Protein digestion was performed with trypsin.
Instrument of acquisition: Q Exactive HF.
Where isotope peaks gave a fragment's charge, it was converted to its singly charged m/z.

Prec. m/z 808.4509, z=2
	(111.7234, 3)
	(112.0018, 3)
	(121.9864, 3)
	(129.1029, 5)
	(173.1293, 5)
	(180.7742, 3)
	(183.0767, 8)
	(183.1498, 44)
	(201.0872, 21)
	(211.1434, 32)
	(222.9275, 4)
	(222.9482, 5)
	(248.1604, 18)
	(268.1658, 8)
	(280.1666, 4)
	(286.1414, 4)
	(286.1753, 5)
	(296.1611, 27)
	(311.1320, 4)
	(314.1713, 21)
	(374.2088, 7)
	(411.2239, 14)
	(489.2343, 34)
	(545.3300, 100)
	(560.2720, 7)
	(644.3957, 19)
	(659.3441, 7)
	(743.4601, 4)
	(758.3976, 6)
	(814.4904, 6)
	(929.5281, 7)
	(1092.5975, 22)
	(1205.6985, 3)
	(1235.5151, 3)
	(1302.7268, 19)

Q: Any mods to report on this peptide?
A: Yes, it has acetylation on the N-terminus.

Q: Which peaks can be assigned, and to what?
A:
- 248.1604: y2 +TK
- 545.3300: y5 +PSI
- 644.3957: y6 +V
- 743.4601: y7 +V
- 814.4904: y8 +A
- 929.5281: y9 +D
- 1092.5975: y10 +Y
- 1302.7268: y12 +PL
- 201.0872: b2 +[+42.0106]-AS
- 314.1713: b3 +L
- 411.2239: b4 +P
- 129.1029: y1-18
- 183.0767: b2-18
- 296.1611: b3-18
- 286.1753: a3
- 183.1498: internal-LP-28
- 211.1434: internal-LP
- 286.1414: internal-DAV
- 374.2088: internal-PLY
- 489.2343: internal-PLYD
- 560.2720: internal-PLYDA
- 659.3441: internal-PLYDAV

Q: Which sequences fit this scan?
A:
* [+42.0106]-ASLPLYDAVVPSITK - very strong